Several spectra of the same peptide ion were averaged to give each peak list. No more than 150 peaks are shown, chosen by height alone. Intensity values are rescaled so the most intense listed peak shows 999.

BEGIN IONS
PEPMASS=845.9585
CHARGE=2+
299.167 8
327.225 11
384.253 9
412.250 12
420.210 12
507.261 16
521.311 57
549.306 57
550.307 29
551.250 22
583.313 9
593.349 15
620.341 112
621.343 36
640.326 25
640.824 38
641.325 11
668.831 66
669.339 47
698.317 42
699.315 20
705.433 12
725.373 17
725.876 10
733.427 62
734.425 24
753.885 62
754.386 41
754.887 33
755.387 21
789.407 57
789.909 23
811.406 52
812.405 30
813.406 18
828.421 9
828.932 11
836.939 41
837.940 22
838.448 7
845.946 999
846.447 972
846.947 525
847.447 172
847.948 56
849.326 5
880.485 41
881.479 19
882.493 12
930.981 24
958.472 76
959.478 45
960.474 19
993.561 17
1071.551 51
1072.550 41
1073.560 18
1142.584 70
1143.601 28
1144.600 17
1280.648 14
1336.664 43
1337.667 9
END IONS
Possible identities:
#1 LAGIGHALFLFMSSAR: 0.99
Molecular formula: C78H123N21O19S
Calculated mass: 1689.9025 Da
Matched intensity: 96%
Stretches of unproven order: S13-R16
Ion assignments: 299.167 (internal-AGIG), 384.253 (a5), 412.250 (b5), 420.210 (y4), 521.311 (a6), 549.306 (b6), 550.307 (b6 13C), 551.250 (y5), 620.341 (b7), 621.343 (b7 13C), 640.326 (y11(2+)), 640.824 (y11(2+) 13C), 641.325 (y11(2+) 13C2), 668.831 (y12(2+)), 669.339 (y12(2+) 13C), 698.317 (y6), 699.315 (y6 13C), 705.433 (a8), 725.373 (y13(2+)), 725.876 (y13(2+) 13C), 733.427 (b8), 734.425 (b8 13C), 753.885 (y14(2+)), 754.386 (y14(2+) 13C), 754.887 (y14(2+) 13C2), 755.387 (y14(2+) 13C3), 789.407 (y15(2+)), 789.909 (y15(2+) 13C), 811.406 (y7), 812.405 (y7 13C), 813.406 (y7 13C2), 836.939 (parent-H2O(2+)), 845.946 (parent(2+)), 846.447 (parent(2+) 13C), 846.947 (parent(2+) 13C2), 847.447 (parent(2+) 13C3), 880.485 (b9), 881.479 (b9 13C), 882.493 (b9 13C2), 958.472 (y8), 959.478 (y8 13C), 960.474 (y8 13C2), 993.561 (b10), 1071.551 (y9), 1072.550 (y9 13C), 1073.560 (y9 13C2), 1142.584 (y10), 1143.601 (y10 13C), 1144.600 (y10 13C2), 1336.664 (y12), 1337.667 (y12 13C)

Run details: The sample was sourced from Zea mays. The peptide ions were fragmented by CID.